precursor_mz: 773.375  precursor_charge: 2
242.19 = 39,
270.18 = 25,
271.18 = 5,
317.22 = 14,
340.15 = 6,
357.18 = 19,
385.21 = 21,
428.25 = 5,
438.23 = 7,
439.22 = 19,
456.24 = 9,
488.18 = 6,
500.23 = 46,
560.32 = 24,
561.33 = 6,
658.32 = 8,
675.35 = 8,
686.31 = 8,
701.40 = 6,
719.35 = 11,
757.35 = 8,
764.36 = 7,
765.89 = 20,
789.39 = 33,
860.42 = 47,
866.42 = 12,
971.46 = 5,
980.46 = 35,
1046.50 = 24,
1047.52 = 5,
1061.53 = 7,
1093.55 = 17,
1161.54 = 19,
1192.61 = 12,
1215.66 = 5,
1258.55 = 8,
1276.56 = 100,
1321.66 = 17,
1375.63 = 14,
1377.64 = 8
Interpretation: [Carbamidomethyl]-IVDDWANDGWGLK [0.85]
Modified residues: carbamidomethylation on the N-terminus
Elemental formula: C70H100N18O22
Share of listed intensity explained: 66%
Backbone bonds with an ion: 9 of 12
Protein match: Calnexin (CANX, P27824)
Taxon: Homo sapiens
Order taken from the database: G9-W10, G11-K13
Ion assignments:
242.19 = 39 "a2",
270.18 = 25 "b2",
271.18 = 5 "?",
317.22 = 14 "y3",
340.15 = 6 "?",
357.18 = 19 "?",
385.21 = 21 "b3",
428.25 = 5 "?",
438.23 = 7 "?",
439.22 = 19 "?",
456.24 = 9 "?",
488.18 = 6 "internal DDWA",
500.23 = 46 "b4",
560.32 = 24 "y5",
561.33 = 6 "?",
658.32 = 8 "y6-NH3",
675.35 = 8 "y6",
686.31 = 8 "b5",
701.40 = 6 "?",
719.35 = 11 "?",
757.35 = 8 "b6",
764.36 = 7 "precursor-H2O 2+",
765.89 = 20 "?",
789.39 = 33 "y7",
860.42 = 47 "y8",
866.42 = 12 "?",
971.46 = 5 "?",
980.46 = 35 "?",
1046.50 = 24 "y9",
1047.52 = 5 "?",
1061.53 = 7 "?",
1093.55 = 17 "?",
1161.54 = 19 "y10",
1192.61 = 12 "?",
1215.66 = 5 "?",
1258.55 = 8 "y11-H2O",
1276.56 = 100 "y11",
1321.66 = 17 "?",
1375.63 = 14 "y12",
1377.64 = 8 "?"

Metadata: The sample material stems from Homo sapiens. Digestion enzyme: trypsin.